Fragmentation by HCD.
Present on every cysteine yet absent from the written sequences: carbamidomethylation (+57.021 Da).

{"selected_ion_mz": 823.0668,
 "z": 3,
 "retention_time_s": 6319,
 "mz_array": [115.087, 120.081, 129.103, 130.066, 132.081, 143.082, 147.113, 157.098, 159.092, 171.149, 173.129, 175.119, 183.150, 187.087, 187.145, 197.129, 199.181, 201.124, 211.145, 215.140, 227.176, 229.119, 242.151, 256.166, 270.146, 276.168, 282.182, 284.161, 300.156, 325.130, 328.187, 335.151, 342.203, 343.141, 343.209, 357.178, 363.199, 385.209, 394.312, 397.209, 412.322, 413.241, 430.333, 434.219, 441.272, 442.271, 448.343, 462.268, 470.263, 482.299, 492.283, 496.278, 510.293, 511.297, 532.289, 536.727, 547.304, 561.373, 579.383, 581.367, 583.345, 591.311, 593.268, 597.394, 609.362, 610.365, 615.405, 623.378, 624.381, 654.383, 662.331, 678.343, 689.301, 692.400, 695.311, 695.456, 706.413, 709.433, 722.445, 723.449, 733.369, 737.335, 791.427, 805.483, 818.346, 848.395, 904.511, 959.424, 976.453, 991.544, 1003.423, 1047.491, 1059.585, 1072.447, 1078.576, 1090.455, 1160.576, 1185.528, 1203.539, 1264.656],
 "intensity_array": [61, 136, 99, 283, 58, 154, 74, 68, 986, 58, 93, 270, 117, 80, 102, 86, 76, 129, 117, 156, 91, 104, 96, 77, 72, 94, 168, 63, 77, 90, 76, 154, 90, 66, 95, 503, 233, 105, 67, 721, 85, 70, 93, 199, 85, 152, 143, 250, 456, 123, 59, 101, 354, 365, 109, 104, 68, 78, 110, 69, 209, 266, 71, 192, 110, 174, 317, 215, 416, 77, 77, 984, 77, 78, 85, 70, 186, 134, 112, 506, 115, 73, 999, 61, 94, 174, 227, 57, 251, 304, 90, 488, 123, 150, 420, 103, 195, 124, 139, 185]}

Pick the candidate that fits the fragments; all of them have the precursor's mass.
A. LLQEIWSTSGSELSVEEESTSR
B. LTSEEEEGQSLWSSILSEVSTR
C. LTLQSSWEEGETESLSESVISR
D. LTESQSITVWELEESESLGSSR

Option B: LTSEEEEGQSLWSSILSEVSTR. Matched b and y ions by option: 3 for A, 18 for B, 2 for C and 2 for D.

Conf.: 0.99
Explained peaks:
791.43  y7
159.09  Imm-W
678.34  y6
1078.58  y10
991.54  y9
175.12  y1
591.31  y5
462.27  y4
363.20  y3
904.51  y8
1264.66  y11
215.14  b2
1072.45  b10-18
1203.54  b11
1185.53  b11-18
1090.46  b10
187.15  a2
496.28  y9(2+)
818.35  b7
276.17  y2
1003.42  b9
197.13  b2-18
689.30  b6
284.16  b3-18